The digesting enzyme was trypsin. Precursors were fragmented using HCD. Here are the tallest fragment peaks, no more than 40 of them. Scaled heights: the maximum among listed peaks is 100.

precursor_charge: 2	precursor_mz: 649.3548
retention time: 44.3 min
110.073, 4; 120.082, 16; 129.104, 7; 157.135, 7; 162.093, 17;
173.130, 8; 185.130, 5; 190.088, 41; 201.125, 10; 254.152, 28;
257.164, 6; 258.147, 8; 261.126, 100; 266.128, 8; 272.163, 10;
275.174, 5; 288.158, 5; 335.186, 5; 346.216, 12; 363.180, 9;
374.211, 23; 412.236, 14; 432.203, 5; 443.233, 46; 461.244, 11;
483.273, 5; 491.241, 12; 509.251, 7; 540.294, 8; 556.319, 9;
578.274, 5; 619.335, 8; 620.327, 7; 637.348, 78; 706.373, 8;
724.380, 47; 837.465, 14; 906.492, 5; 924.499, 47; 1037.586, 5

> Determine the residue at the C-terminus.
Lysine, symbol K.

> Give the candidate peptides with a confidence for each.
(ac)-FALSLSPGAHQK (prob. 99%)

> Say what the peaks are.
275.174 is y(2)+ | 412.236 is y(3)+ | 483.273 is y(4)+ | 540.294 is y(5)+ | 637.348 is y(6)+ | 724.380 is y(7)+ | 837.465 is y(8)+ | 924.499 is y(9)+ | 1037.586 is y(10)+ | 190.088 is b(1)+ | 261.126 is b(2)+ | 374.211 is b(3)+ | 461.244 is b(4)+ | 129.104 is y(1)-H2O+ | 257.164 is y(2)-H2O+ | 258.147 is y(2)-NH3+ | 620.327 is y(6)-NH3+ | 706.373 is y(7)-H2O+ | 906.492 is y(9)-H2O+ | 443.233 is b(4)-H2O+ | 556.319 is b(5)-H2O+ | 162.093 is a(1)+ | 346.216 is a(3)+ | 157.135 is int. AL-CO | 173.130 is int. LS-CO | 185.130 is int. AL | 201.125 is int. LS | 254.152 is int. ALS-H2O | 266.128 is int. HQ | 272.163 is int. ALS | 288.158 is int. SLS | 363.180 is int. PGAH | 491.241 is int. PGAHQ | 110.073 is immonium H | 120.082 is immonium F

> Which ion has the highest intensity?
What appears at m/z 261.126 is b(2)+, namely the first 2 residues (FA), charge 1+.